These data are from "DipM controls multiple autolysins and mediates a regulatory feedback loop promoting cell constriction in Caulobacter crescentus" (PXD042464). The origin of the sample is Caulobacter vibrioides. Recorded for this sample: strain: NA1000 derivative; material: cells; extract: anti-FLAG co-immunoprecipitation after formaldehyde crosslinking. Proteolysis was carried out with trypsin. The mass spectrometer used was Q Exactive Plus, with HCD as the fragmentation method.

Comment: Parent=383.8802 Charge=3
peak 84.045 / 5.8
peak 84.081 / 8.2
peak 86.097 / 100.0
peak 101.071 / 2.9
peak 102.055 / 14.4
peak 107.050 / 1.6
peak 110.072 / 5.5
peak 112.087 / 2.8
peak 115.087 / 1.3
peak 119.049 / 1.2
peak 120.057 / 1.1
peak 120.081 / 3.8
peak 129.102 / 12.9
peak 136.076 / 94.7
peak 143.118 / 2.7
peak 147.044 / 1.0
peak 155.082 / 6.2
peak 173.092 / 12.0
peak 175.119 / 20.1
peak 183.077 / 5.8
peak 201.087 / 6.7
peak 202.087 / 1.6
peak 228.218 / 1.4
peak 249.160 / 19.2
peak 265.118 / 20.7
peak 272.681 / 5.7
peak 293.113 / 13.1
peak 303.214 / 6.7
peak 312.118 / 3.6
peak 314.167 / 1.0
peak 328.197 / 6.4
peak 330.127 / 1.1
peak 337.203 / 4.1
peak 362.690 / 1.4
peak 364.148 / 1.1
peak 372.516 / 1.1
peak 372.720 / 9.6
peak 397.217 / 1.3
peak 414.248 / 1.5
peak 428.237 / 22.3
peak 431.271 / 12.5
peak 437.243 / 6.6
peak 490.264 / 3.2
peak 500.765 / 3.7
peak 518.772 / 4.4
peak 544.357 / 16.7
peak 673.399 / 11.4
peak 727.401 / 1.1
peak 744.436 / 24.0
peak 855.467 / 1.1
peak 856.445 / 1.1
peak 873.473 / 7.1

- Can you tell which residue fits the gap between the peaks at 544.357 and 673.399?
  Gap: 129.042 | Match: glutamate (E) | Residue mass: 129.043

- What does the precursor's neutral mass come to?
  That works out to 1148.619 Da: (m/z − 1.00728) × 3.

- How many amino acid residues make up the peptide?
  9 residues long.

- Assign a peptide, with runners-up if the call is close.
  LYEAELQKR, 99%

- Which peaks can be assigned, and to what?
  * 86.097 = imm. L/I
* 136.076 = imm. Y
* 744.436 = y6
* 428.237 = y7-H2O++
* 265.118 = internal-YE-CO
* 175.119 = y1
* 249.160 = a2
* 544.357 = y4
* 102.055 = imm. E
* 293.113 = internal-YE
* 431.271 = y3
* 173.092 = internal-EA-CO
* 673.399 = y5
* 372.720 = y6++
* 84.081 = imm. K-NH3
* 873.473 = y7
* 303.214 = y2
* 201.087 = internal-EA
* 437.243 = y7++
* 328.197 = y5-H2O++
* 183.077 = internal-EA-H2O
* 84.045 = imm. E-H2O
* 272.681 = y4++
* 518.772 = y8++
* 337.203 = y5++
* 312.118 = internal-EAE-H2O
* 101.071 = imm. Q
* 112.087 = imm. R-NH3
* 414.248 = y3-NH3
* 330.127 = internal-EAE
* 856.445 = y7-NH3
* 364.148 = internal-YEA
* 855.467 = y7-H2O

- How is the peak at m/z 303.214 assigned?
  The ion observed at m/z 303.214 is y2. It represents the last 2 residues (KR), charge 1+.

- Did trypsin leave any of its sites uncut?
  Cleavage was missed after K8, for a total of 1.